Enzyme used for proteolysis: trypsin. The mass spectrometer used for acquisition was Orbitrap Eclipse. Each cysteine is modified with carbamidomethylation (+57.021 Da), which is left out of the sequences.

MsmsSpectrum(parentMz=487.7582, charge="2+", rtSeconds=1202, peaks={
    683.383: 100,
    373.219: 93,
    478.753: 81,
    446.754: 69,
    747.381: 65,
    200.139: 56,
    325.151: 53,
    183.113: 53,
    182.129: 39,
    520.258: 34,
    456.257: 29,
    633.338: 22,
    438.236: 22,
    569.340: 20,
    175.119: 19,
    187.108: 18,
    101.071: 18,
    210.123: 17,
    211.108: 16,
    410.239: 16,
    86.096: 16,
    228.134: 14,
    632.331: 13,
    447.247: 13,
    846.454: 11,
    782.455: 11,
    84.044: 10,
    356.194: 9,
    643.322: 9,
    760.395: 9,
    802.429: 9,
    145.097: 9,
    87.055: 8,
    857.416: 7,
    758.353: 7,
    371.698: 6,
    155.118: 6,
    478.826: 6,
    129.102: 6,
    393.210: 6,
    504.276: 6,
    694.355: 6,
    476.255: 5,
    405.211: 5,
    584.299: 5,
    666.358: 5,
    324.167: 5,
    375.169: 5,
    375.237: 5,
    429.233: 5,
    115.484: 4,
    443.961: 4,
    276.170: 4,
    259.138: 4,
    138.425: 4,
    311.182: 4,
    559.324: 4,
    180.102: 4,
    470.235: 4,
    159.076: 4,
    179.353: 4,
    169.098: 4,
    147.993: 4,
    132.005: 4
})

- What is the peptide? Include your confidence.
  QVNLM[Oxidation]PTR
Confidence: almost certain

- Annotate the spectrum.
  imm(Q-17) 84.044, imm(L/I) 86.096, imm(N) 87.055, a1 101.071, y1 175.119, a2 200.139, b2-18 210.123, b2-17 211.108, b2 228.134, y2-17 259.138, y2 276.170, b3-18 324.167, b3-17 325.151, y3-17 356.194, y3 373.219, int(NLM[Oxidation]) 375.169, b4-17 438.236, y4-64 456.257, precursor-18^2+ 478.753, y4 520.258, y5-64 569.340, y5 633.338, y6-64 683.383, y6 747.381, y7-64 782.455, y7 846.454

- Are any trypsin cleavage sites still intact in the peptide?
  Count: 0.

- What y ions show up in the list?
  y1, y2, y3, y4, y5, y6 and y7.

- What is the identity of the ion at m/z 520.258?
  m/z 520.258, ion y4, the last 4 residues (MPTR), charge 1+.